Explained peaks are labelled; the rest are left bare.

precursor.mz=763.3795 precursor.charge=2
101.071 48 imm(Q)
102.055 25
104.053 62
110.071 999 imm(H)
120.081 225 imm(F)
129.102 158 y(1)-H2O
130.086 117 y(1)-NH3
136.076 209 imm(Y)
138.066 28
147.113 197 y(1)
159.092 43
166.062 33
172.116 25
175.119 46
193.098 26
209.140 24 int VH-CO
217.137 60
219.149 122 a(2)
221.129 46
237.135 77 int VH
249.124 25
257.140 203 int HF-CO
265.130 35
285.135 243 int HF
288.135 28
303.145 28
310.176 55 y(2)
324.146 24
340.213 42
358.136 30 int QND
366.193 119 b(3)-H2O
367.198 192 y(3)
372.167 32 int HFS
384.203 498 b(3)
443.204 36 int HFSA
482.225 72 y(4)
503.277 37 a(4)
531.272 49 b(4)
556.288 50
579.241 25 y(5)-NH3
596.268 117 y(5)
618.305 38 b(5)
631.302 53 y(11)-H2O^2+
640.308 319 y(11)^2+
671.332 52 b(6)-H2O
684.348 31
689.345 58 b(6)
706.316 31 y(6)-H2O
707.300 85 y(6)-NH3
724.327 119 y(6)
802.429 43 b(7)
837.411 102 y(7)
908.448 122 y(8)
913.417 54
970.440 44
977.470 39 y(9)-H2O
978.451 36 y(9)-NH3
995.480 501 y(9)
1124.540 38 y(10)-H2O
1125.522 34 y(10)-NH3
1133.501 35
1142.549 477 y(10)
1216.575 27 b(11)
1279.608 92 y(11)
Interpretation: FVHFSAIQNDGYK
Chance of being right: 0.99
Also possible: none close
Modifications: none; Formula: C71H100N18O20; Calculated mass: 1524.7361 Da; Explained intensity: 89%; Bond coverage: 11 of 12; Peptide ends: one end was not made by the enzyme

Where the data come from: The sample was digested using trypsin. Fragmentation mode: HCD.